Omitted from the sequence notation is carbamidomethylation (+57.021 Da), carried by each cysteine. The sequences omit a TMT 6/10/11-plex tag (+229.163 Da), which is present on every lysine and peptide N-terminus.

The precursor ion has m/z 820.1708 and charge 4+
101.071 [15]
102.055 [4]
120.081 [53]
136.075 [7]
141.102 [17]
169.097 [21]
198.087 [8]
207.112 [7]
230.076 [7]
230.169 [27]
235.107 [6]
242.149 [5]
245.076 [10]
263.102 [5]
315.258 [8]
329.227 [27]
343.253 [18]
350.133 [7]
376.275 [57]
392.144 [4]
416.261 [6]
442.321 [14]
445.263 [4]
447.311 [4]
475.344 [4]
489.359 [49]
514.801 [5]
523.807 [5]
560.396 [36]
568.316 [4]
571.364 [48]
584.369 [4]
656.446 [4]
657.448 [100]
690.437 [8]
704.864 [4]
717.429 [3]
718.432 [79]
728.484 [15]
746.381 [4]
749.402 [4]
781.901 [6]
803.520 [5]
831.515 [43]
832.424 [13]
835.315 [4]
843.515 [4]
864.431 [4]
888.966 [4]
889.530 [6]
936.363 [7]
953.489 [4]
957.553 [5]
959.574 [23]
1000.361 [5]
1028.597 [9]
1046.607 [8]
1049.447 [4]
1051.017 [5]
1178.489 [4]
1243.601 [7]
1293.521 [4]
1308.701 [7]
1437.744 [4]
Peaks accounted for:
- y1+, 376.275
- y2+, 489.359
- y3+, 560.396
- y4+, 657.448
- y4++, 329.227
- y5+, 728.484
- y6+, 843.515
- y7+, 957.553
- y12++, 704.864
- y15++, 864.431
- b1+, 343.253
- b2+, 442.321
- b3+, 571.364
- b4+, 718.432
- b5+, 831.515
- b6+, 959.574
- b7+, 1046.607
- b9+, 1308.701
- b10+, 1437.744
- y15-CH4SO++, 832.424
- b7-H2O+, 1028.597
- a1+, 315.258
- a4+, 690.437
- a5+, 803.520
- internal-AP-CO, 141.102
- internal-AP, 169.097
- internal-SF-CO, 207.112
- internal-ND, 230.076
- internal-SF, 235.107
- internal-LQ, 242.149
- internal-DE, 245.076
- internal-FD, 263.102
- internal-SFD, 350.133
- internal-FDE, 392.144
- immonium Q, 101.071
- immonium E, 102.055
- immonium F, 120.081
- intact tag, 230.169
Hits:
* IVEFLQSFDEITAM(+15.99)TGDGVNDAPALK with a sodium ion in place of a proton (+21.982 Da) (unlocalised) (90%)
From protein: Sarcoplasmic/endoplasmic reticulum calcium ATPase 2 (ATP2A2, P16615)
Residues: 686-711
Neutral mass: 3276.654 Da

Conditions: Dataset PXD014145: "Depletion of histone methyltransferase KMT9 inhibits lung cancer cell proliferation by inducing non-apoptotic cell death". Species of origin: Homo sapiens. The study asks what the histone methyltransferase KMT9 does in lung cancer cells. A549 lung adenocarcinoma cells were transfected with control siRNA or siRNA against KMT9alpha (4 replicates each), and proteomes were compared by TMT multiplexing alongside RNA-Seq and functional assays. Sample conditions: strain: A549; material: cells; time: 3 days after transfection; medium: DMEM with 10% fetal calf serum; mixed conditions: siControl and siKMT9alpha knock-down, 4 replicates each. The proteins had been digested by trypsin. For these measurements the instrument was Q Exactive and fragmentation was done by HCD.